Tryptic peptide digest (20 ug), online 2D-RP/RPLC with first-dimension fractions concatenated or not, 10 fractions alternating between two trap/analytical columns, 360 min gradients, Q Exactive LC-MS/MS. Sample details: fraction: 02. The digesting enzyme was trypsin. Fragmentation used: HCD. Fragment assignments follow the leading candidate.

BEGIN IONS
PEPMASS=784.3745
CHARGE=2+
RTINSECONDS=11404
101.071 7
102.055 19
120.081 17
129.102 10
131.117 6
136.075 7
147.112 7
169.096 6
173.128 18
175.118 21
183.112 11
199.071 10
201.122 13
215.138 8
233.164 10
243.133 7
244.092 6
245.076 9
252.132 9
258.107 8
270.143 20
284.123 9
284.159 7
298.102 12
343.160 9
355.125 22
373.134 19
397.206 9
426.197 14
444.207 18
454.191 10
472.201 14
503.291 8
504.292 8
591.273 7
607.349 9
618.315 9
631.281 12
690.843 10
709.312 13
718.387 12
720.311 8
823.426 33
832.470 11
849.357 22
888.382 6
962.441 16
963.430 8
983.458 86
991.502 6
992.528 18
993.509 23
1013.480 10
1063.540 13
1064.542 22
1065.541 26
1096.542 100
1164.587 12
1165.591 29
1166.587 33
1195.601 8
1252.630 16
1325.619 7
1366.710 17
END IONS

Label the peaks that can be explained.
175.118,y1+ +R
607.349,y5+
823.426,y7+ +SE
983.458,y8+ +C(+57.02)
1096.542,y9+ +I
1195.601,y10+ +V
1252.630,y11+ +G
245.076,b2+ +ED
373.134,b4+ +AG
472.201,b5+ +V
718.387,y6-H2O+
298.102,b3-H2O+
355.125,b4-H2O+
454.191,b5-H2O+
102.055,a1+
444.207,a5+
244.092,DAG internal
343.160,DAGV internal
120.081,imm(F)

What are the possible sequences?
EDAGVIC(+57.02)SEFTALR 99%

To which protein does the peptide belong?
Scavenger receptor cysteine-rich type 1 protein M160 (CD163L1, Q9NR16), residues 1129 to 1142.

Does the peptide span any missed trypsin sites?
None were missed.